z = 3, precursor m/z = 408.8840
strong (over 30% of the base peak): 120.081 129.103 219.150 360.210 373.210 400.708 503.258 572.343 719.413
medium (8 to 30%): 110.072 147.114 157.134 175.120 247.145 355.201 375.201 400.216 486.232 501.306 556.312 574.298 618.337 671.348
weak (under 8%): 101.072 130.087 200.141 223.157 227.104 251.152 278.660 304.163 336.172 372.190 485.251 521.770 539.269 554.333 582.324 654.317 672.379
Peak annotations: 110.072: Imm-H; 175.120: y1; 223.157: a2; 247.145: b4^2; 251.152: b2; 304.163: y2; 375.201: y3
Suggested sequence: HILENN(deam)KAER [0.25]; else HILEN(deam)NKAER [0.25]

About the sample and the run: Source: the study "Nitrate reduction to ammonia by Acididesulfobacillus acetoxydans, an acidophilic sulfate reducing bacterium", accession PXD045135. Species of origin: Acididesulfobacillus acetoxydans. Recorded for this sample: strain: DSM 29876; material: cells; medium: anoxic basal medium with glycerol and yeast extract; time: mid-exponential phase; treatment: nitrate as electron acceptor (20 mM nitrate). Enzymatic digestion was performed using trypsin. Run on Orbitrap Exploris 480, fragmented with HCD.